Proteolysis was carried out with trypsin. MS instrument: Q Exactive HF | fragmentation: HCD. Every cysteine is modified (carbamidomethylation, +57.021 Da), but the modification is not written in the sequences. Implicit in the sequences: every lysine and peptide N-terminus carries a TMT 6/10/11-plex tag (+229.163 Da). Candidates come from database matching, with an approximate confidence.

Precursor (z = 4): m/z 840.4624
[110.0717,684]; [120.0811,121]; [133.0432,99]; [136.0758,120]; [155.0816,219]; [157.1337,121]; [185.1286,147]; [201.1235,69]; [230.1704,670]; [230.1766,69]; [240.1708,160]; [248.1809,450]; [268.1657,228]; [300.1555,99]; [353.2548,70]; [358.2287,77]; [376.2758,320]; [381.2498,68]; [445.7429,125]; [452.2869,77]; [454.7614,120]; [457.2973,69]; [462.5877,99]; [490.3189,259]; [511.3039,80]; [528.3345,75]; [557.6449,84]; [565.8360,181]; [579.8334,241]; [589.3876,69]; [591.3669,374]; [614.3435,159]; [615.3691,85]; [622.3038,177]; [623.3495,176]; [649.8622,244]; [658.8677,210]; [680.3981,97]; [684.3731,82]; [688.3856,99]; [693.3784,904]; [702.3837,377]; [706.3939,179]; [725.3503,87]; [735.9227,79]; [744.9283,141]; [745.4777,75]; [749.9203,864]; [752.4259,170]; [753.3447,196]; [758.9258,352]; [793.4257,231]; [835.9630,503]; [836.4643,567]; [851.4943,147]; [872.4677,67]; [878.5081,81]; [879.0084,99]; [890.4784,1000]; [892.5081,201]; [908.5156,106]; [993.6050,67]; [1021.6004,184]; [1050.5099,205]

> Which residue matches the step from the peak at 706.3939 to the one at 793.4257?
Gap: 87.0318 | Match: serine (S) | Residue mass: 87.0320

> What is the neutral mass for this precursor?
Evaluating 4 × (m/z − 1.00728) gives 3357.820 Da.

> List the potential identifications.
QVASHVGLHSASIPGILALDLCPSDTNK [firm]

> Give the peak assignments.
110.0717 is immonium H; 133.0432 is immonium C(cam); 155.0816 is internal PG; 157.1337 is internal LA-CO; 185.1286 is internal LA; 201.1235 is internal SI; 230.1704 is whole tag; 268.1657 is internal IPG; 300.1555 is internal ALD; 358.2287 is b1; 376.2758 is y1; 381.2498 is internal IPGI; 445.7429 is y6++; 452.2869 is internal PGILA; 454.7614 is b7++; 457.2973 is b2; 490.3189 is y2; 511.3039 is b8++; 528.3345 is b3; 557.6449 is b15+++; 579.8334 is b9++; 591.3669 is y3; 614.3435 is b10-H2O++; 615.3691 is b4; 623.3495 is b10++; 649.8622 is b11-H2O++; 658.8677 is b11++; 688.3856 is y4-H2O; 693.3784 is b12-H2O++; 702.3837 is b12++; 706.3939 is y4; 749.9203 is b13-H2O++; 752.4259 is b5; 758.9258 is b13++; 793.4257 is y5; 835.9630 is b15++; 836.4643 is b15++ isotope; 851.4943 is b6; 872.4677 is y6-H2O; 890.4784 is y6; 892.5081 is b16++; 908.5156 is b7; 993.6050 is a8; 1021.6004 is b8; 1050.5099 is y7

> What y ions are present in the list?
y1, y2, y3, y4, y5, y6 and y7.

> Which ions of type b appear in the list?
b1, b2, b3, b4, b5, b6, b7, b8, b9, b10, b11, b12, b13, b15 and b16.

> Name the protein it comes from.
Pre-mRNA-processing factor 19 (PRPF19, Q9UMS4), residues 209 to 236.

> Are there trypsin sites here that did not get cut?
None were missed.